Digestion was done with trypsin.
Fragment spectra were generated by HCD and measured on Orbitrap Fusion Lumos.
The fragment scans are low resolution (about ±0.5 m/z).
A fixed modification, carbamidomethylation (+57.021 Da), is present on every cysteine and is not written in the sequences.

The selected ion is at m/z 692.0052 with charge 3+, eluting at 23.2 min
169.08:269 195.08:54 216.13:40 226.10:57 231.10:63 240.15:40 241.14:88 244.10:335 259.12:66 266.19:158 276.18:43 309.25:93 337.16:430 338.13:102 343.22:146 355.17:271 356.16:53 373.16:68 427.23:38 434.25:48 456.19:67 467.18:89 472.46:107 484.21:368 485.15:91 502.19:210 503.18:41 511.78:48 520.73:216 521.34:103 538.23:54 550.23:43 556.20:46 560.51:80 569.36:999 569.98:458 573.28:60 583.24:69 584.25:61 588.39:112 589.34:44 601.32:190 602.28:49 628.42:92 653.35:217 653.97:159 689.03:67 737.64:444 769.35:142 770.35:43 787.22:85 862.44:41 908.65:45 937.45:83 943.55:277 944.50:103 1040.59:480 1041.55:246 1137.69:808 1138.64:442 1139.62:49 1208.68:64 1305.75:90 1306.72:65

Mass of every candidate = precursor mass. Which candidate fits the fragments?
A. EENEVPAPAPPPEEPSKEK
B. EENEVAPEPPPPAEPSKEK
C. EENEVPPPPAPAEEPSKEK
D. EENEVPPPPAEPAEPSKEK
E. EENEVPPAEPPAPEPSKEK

Answer: A
The b and y ion matches total 21 for A, 12 for B, 10 for C, 10 for D and 11 for E.

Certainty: confident
Peak labels: a2 = 231.10; b2-H2O = 241.14; b2 = 259.12; y2 = 276.18; b3-H2O = 355.17; b3 = 373.16; y8++ = 472.46; b4-H2O = 484.21; b4-H2O isotope = 485.15; b4 = 502.19; b4 isotope = 503.18; y9-H2O++ = 511.78; y9++ = 520.73; y10-H2O++ = 560.51; y10++ = 569.36; a5 = 573.28; b5-H2O = 583.24; y5 = 588.39; y5 isotope = 589.34; b5 = 601.32; b5 isotope = 602.28; y12++ = 653.35; y13++ = 689.03; y14++ = 737.64; b7 = 769.35; b7 isotope = 770.35; y15++ = 787.22; y17++ = 908.65; b9 = 937.45; y8 = 943.55; y8 isotope = 944.50; y9 = 1040.59; y9 isotope = 1041.55; y10 = 1137.69; y10 isotope = 1138.64; y11 = 1208.68; y12 = 1305.75; y12 isotope = 1306.72